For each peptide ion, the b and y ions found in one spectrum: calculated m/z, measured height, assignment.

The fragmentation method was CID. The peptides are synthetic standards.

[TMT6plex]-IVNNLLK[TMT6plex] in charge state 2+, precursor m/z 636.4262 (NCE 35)
929.5981|100 y6
830.5297|77 y5
343.2543|54 b1
376.2757|54 y1
489.3598|54 y2
783.4926|46 b5
442.3227|38 b2
896.5767|38 b6
556.3656|31 b3
670.4086|31 b4
716.4868|23 y4

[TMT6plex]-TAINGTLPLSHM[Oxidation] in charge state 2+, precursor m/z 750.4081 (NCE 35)
900.5352|100 b7
600.2810|59 y5
1110.6720|41 b9
667.8851|31 b11^2
1197.7041|31 b10
787.4511|19 b6
303.1122|12 y2
390.1442|12 y3
515.3391|9 b3
686.4034|9 b5
713.3651|9 y6
629.3820|6 b4
871.4342|6 y8
985.4772|6 y9
331.2179|3 b1
402.2550|3 b2
997.5880|3 b8
1098.5612|3 y10
1169.5983|3 y11

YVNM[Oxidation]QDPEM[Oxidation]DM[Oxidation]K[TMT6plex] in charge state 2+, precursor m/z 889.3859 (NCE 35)
1011.4688|100 y6
758.3200|55 y10^2
767.3029|48 b6
1126.4957|26 y7
785.3735|12 y4
652.2759|9 b5
523.3112|8 y2
701.2985|8 y9^2
638.3381|7 y3
376.2757|6 y1
1255.4606|6 b10
524.2173|4 b4
563.7515|4 y7^2
993.3982|4 b8
1254.5543|4 y8
1402.4960|4 b11
377.1819|3 b3
1140.4336|3 b9
506.2381|2 y6^2
807.8542|2 y11^2
864.3557|2 b7
914.4161|2 y5
1401.5897|2 y9

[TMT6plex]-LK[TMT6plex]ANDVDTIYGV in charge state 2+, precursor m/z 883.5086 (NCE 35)
714.9268|100 b9^2
796.4584|95 b10^2
607.8609|89 b7^2
658.3847|62 b8^2
824.9692|44 b11^2
700.5121|20 b2
766.3981|11 y7
1000.6191|9 b5
550.3474|8 b6^2
1214.7145|7 b7
1099.6876|5 b6
1428.8462|4 b9
343.2543|3 b1
1315.7622|3 b8
338.1711|2 y3
771.5493|2 b3
667.3297|1 y6
1423.7631|1 y11

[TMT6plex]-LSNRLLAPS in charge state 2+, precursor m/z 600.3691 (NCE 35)
499.3214|100 b7^2
463.8029|55 b6^2
997.6356|42 b7
547.8478|35 b8^2
857.4839|30 y8
350.7188|25 b4^2
203.1026|24 y2
407.2608|16 b5^2
926.5984|16 b6
343.2543|13 b1
770.4519|8 y7
544.3292|7 b3
274.1397|6 y3
430.2863|6 b2
656.4090|5 y6
700.4304|4 b4
813.5144|4 b5
387.2238|1 y4

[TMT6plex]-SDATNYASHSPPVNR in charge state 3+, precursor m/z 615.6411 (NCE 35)
582.3358|100 y5
632.2938|81 b10^2
669.3679|50 y6
604.3140|36 b4
718.3569|25 b5
835.9022|24 b14^2
952.4573|20 b7
1039.4894|20 b8
588.7778|19 b9^2
403.7170|13 y7^2
893.4588|12 y8
432.2292|11 b2
806.4268|10 y7
881.4202|9 b6
564.2833|8 y10^2
485.2831|7 y4
707.3471|7 y13^2
778.8807|7 b13^2
447.2330|6 y8^2
671.8286|6 y12^2
482.7516|5 y9^2
503.2663|5 b3
680.8202|3 b11^2
964.4959|3 y9
175.1190|2 y1
289.1619|2 y2
291.6715|2 y5^2
388.2303|1 y3
621.3047|1 y11^2
764.8606|1 y14^2
1263.5803|1 b10

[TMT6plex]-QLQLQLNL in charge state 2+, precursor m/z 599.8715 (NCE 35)
840.5141|100 b5
953.5981|94 b6
712.4555|53 b4
841.5142|38 y7
359.2289|34 y3
246.1448|31 y2
471.3128|31 b2
487.2875|28 y4
358.2288|18 b1
728.4301|6 y6
1067.6411|3 b7

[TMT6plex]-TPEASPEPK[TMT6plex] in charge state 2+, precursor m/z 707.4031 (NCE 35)
473.3285|100 y2
1083.5884|92 y8
941.4777|68 b7
331.2179|52 b1
628.3503|25 b4
857.4930|25 y6
786.4559|21 y5
557.3132|19 b3
376.2757|13 y1
715.3824|13 b5
542.2978|10 y8^2
602.3711|3 y3
986.5356|3 y7
429.2502|2 y6^2
350.2156|1 y4^2
493.7714|1 y7^2
812.4351|1 b6

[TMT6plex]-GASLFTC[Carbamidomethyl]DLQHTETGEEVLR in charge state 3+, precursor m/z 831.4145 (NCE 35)
1033.5160|100 y9
1081.5186|82 b8
803.4258|66 y7
1170.5750|62 y10
1322.6613|62 b10
932.4683|46 y8
705.4133|43 b5
1194.6027|32 b9
585.7911|31 y10^2
780.8875|30 b12^2
706.3624|29 y12^2
730.3637|29 b11^2
806.4610|29 b6
1053.4860|29 b17^2
702.3781|26 y6
558.3448|23 b4
1159.5623|23 b19^2
1103.0203|18 b18^2
988.9647|17 b16^2
516.3140|15 y4
1103.5259|15 y19^2
895.9327|12 b14^2
966.4916|12 b7
1298.6335|12 y11
845.4088|11 b13^2
387.2714|9 y3
645.3566|9 y5
763.8759|9 y13^2
924.4434|7 b15^2
967.9493|7 y16^2
288.2030|6 y2
445.2608|6 b3
517.2617|6 y9^2
894.4150|5 y15^2
358.2288|4 b2
649.8204|4 y11^2
843.8912|4 y14^2
1068.0073|4 y18^2
1411.7175|4 y12
287.1917|2 b1
402.2165|2 y7^2
1024.4913|2 y17^2
1526.7445|2 y13

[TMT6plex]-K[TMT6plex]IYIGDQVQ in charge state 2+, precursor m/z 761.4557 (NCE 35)
688.4211|100 b8^2
574.8576|81 b6^2
638.8869|66 b7^2
1148.7080|7 b6
489.2303|6 y4
976.6595|6 b4
587.4281|5 b1
700.5121|5 b2
863.5755|5 b3
659.3359|3 y6
1276.7666|3 b7
1375.8350|3 b8
517.3442|2 b5^2
822.3992|2 y7
1033.6810|2 b5
246.1448|1 y2
546.2518|1 y5

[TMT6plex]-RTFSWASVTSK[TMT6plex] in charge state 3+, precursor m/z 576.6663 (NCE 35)
564.3555|100 y3
463.3078|53 y2
533.2876|51 b7^2
633.3456|38 b9^2
489.7716|32 b6^2
750.4559|28 y5
376.2757|25 y1
663.4238|19 y4
582.8218|18 b8^2
454.2530|13 b5^2
1065.5679|9 b7
978.5359|8 b6
634.3874|7 b3
821.4930|7 y6
676.8616|6 b10^2
361.2133|5 b4^2
907.4988|4 b5
721.4194|3 b4
1164.6364|3 b8
282.6814|2 y3^2
375.7316|2 y5^2
547.8058|2 y8^2
1007.5723|2 y7
504.2898|1 y7^2

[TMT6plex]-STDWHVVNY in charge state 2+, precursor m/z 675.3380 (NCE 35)
478.2454|100 b6^2
584.8011|98 b8^2
428.7112|96 b5^2
527.7796|92 b7^2
533.2769|56 b3
955.4835|35 b6
817.3992|25 y6
856.4151|22 b5
631.3198|13 y5
719.3562|12 b4
494.2609|11 y4
1054.5519|11 b7
296.1241|9 y2
395.1925|8 y3
466.7167|4 y7^2
418.2499|3 b2
316.1635|2 y5^2
317.2022|1 b1
517.2405|1 y8^2

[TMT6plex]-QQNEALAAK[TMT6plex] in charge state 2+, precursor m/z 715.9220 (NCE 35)
376.2757|100 y1
473.2820|67 y7^2
800.4100|48 b5
913.4941|48 b6
518.3500|43 y3
600.3303|43 b3
729.3729|43 b4
1055.5682|43 b8
486.2874|38 b2
945.5566|38 y7
447.3128|33 y2
984.5312|33 b7
1073.6152|33 y8
631.4340|29 y4
358.2288|24 b1
416.2605|19 y6^2
831.5137|19 y6
537.3113|10 y8^2
351.7392|5 y5^2